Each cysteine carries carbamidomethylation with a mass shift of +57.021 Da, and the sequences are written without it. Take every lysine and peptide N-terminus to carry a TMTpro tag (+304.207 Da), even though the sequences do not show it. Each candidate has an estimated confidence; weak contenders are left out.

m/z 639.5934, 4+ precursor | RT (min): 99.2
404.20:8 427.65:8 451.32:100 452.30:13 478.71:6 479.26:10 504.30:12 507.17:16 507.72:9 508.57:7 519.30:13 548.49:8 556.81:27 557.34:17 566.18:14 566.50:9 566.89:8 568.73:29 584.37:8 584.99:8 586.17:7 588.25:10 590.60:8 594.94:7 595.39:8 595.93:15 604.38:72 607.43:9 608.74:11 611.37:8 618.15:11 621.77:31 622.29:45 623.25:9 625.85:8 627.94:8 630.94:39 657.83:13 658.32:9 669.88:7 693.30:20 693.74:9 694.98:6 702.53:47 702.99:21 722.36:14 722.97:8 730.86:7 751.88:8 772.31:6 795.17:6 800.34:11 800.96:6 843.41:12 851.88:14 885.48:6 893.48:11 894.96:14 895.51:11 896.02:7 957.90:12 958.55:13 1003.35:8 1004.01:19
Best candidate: FNGYGLGVEFAELSCGVK [0.99]
PTMs: only the fixed ones | Chemical formula: C104[13C]14H181N23[15N]4O33S | Calculated mass: 2554.3387 Da | Precursor error: +2.3 ppm | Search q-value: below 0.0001 | Protein: D-alanyl-D-alanine carboxypeptidase (KY5_6636, A0A291QJL3) | Position in protein: 327-344 | Residues whose order the peaks leave open: F1-N2, G3-Y4, G7-V8, A11-E12, L13-S14, G16-V17
Identified fragments: 451.32 -> y(1), 566.18 -> b(2), 584.37 -> y(8)++, 595.39 -> a(3), 607.43 -> y(3), 621.77 -> b(9)++, 657.83 -> y(9)++, 722.36 -> y(10)++, 795.17 -> b(12)++, 800.34 -> y(12)++, 843.41 -> b(5), 885.48 -> y(14)++, 894.96 -> b(14)++

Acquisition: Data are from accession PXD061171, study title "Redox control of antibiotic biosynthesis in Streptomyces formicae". The sample was obtained from Streptomyces formicae. Conditions of this sample: material: whole-cell biomass; medium: SFM agar; time: 5 days growth. The proteins underwent trypsin digestion. MS/MS on Orbitrap Eclipse, fragmentation by CID. MS2 resolution: low (0.5 m/z tolerance).